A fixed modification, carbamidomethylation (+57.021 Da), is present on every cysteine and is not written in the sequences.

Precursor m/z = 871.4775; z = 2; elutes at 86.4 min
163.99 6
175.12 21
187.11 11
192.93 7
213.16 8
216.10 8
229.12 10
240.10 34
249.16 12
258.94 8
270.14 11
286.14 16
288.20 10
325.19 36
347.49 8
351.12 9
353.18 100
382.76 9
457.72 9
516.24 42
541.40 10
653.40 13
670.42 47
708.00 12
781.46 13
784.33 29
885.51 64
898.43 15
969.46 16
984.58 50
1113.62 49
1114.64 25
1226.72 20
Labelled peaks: y1 (175.12), y2 (288.20), y6 (670.42), y8 (885.51), y9 (984.58), y10 (1113.62), y11 (1226.72), b2 (240.10), b3 (353.18), b4 (516.24), y6-NH3 (653.40), y7-NH3 (781.46), a3 (325.19), VS internal (187.11), SQ internal (216.10), EV internal (229.12), PTA internal (270.14)
Possible sequences:
1. [-17.0265]-QQIYLEVSQPTALLR (confident, 99%)
Modified residues: cyclisation to pyroglutamate on the N-terminus; Precursor mass error: -0.3 ppm; Backbone bonds with an ion: 9 of 14; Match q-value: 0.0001; Organism: Madurella mycetomatis; Observed mass: 1740.940 Da; Stretches of unproven order: Q1-Q2, S8-Q9, P10-L13

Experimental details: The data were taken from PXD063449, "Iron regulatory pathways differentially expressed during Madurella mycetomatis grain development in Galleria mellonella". The sample analysed here came from Madurella mycetomatis. Experimental condition: strain: MM55; material: mycelia; treatment: iron limitation; time: 7 days; medium: iron-deplete yeast nitrogen base with glucose and glutamine, pH 6.5; extract: SDS lysate, FASP tryptic digest. Proteins were cut into peptides with trypsin. The peptide ions were fragmented by HCD; the mass spectrometer was Q Exactive.